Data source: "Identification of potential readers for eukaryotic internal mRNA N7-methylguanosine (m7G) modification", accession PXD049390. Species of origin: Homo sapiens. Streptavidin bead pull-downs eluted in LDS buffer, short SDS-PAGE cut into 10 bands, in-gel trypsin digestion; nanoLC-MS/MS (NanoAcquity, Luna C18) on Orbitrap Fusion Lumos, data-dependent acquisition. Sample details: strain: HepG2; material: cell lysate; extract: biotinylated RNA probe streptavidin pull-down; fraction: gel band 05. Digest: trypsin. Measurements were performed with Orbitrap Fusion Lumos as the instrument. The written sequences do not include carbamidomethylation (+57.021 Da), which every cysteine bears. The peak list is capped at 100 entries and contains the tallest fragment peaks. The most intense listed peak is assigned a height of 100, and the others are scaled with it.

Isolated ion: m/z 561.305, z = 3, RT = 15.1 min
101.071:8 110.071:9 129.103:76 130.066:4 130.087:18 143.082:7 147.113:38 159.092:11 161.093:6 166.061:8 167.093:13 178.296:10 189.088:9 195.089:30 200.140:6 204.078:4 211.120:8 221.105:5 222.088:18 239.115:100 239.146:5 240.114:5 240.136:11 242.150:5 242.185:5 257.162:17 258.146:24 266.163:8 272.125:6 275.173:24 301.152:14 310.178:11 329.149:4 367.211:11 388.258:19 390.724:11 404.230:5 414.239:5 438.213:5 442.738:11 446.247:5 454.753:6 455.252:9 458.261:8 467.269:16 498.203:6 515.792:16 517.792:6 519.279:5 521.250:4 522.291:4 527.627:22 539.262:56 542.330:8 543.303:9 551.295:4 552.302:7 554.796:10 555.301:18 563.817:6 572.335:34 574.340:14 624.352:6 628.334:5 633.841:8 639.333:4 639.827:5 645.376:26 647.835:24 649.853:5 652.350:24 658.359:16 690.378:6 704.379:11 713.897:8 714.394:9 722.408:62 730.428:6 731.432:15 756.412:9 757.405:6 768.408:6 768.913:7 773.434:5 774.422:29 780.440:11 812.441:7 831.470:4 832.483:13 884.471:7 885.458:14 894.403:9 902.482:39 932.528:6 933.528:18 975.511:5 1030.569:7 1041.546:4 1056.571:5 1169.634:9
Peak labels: y1 +K (147.113) | y2 +Q (275.173) | y3 +I (388.258) | y4 +W (574.340) | y5 +A (645.376) | y6 +Q(+0.98) (774.422) | y7 +Q (902.482) | y8 +K (1030.569) | y8++ (515.792) | y9++ +I (572.335) | y11++ +GD (658.359) | y12++ +K (722.408) | y13+++ +H (527.627) | b2 +TH (239.115) | b3 +K (367.211) | b5 +GD (539.262) | b6 +I (652.350) | b7 +K (780.440) | b7++ (390.724) | b8++ +Q (454.753) | b9++ +Q(+0.98) (519.279) | b10++ +A (554.796) | b11++ +W (647.835) | b12++ +I (704.379) | b13++ +Q (768.408) | y1-H2O (129.103) | y1-NH3 (130.087) | y2-H2O (257.162) | y2-NH3 (258.146) | y7-NH3 (885.458) | y9-NH3++ (563.817) | y12-NH3++ (713.897) | b2-H2O (221.105) | b5-H2O (521.250) | b8-NH3++ (446.247) | a2 (211.120) | a6 (624.352) | p-H2O+++ (555.301) | int. IQ (242.150) | int. HK (266.163) | int. KGD (301.152) | int. QQ(+0.98)A (329.149) | int. KGDI (414.239) | int. HKGD (438.213) | imm. Q (101.071) | imm. H (110.071) | imm. W (159.092) | y12-NH3++ iso1 (714.394) | b13++ iso1 (768.913)
Proposed peptide: THKGDIKQQ(+0.98)AWIQK [0.95]
Modifications: deamidation on Q9; Theoretical neutral mass: 1680.8948 Da; Share of listed intensity explained: 69%; Backbone bonds with an ion: 12 of 13; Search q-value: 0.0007; Taxon: Homo sapiens; Residues whose order the peaks leave open: G4-D5